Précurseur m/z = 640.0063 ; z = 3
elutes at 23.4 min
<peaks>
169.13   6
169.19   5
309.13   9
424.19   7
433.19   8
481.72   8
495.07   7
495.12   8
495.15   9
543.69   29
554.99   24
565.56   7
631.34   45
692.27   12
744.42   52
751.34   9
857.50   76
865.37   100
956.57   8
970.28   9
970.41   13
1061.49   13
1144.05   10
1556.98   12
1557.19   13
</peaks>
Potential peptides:
1) YRNTDTNPVILSVNSPK 90%
Chemical formula: C83H136N24O28
Precursor error: +0.8 ppm
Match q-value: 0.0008
From protein: Uncharacterized protein (SS50377_15733, V6LIP7)
Species: Spironucleus salmonicida
Stretches of unproven order: Y1-T6, S12-K17
Interpreted peaks: 631.34 = y6 | 744.42 = y7 | 857.50 = y8 | 956.57 = y9 | 751.34 = b6 | 865.37 = b7 | 433.19 = b7++ | 481.72 = b8++ | 1061.49 = b9 | 424.19 = b7-H2O++

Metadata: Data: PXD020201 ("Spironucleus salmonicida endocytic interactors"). The sample was prepared from Spironucleus salmonicida. Recorded for this sample: extract: native anti-HA co-immunoprecipitation eluate. Enzymatic digestion was performed using trypsin. Spectra were acquired on Orbitrap Fusion Lumos.